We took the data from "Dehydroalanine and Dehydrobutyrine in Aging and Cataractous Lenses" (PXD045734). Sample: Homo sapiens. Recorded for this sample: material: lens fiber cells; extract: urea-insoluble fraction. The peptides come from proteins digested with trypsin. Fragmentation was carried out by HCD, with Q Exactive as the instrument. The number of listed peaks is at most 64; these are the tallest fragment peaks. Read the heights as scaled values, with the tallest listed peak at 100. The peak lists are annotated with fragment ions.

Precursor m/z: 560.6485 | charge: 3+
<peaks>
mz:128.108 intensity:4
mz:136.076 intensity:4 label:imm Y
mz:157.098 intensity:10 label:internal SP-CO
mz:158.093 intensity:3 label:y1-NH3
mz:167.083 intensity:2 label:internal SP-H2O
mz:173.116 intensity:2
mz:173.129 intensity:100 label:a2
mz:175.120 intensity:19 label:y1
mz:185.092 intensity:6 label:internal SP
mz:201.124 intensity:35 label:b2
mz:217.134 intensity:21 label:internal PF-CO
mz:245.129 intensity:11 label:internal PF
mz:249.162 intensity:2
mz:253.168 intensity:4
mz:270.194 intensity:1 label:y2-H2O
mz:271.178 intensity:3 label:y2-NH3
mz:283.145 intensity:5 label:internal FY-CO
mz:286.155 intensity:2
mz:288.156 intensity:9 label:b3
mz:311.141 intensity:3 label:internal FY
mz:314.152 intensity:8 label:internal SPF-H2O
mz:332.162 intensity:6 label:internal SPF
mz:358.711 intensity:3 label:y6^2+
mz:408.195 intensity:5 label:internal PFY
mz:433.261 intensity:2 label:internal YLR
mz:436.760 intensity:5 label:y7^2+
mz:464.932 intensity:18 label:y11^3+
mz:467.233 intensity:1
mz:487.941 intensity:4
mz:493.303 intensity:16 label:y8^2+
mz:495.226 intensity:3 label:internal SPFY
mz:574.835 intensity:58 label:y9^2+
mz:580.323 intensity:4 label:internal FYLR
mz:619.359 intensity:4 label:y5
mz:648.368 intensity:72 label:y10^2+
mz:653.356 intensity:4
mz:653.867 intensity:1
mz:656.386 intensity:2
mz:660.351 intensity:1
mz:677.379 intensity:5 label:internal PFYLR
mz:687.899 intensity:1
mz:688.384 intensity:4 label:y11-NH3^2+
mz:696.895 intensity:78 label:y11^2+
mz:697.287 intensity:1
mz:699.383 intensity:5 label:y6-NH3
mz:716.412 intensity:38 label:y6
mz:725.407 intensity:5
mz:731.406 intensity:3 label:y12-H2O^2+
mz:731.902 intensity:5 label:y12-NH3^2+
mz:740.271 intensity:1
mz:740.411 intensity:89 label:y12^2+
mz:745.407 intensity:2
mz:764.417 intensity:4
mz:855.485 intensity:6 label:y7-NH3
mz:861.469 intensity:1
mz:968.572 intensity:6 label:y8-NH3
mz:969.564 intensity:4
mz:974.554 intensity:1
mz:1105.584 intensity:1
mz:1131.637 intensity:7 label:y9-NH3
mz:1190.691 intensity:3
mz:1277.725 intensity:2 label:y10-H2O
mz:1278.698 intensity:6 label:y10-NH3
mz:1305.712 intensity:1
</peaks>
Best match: SLSPFYLRPPSFLR - almost certain
Modified residues: none
Molecular formula: C81H122N20O19
Theoretical neutral mass: 1678.9195 Da
Mass error: +2.5 ppm
Protein: Alpha-crystallin B chain (CRYAB, P02511)
Stretches of unproven order: S1-L2, P10-L13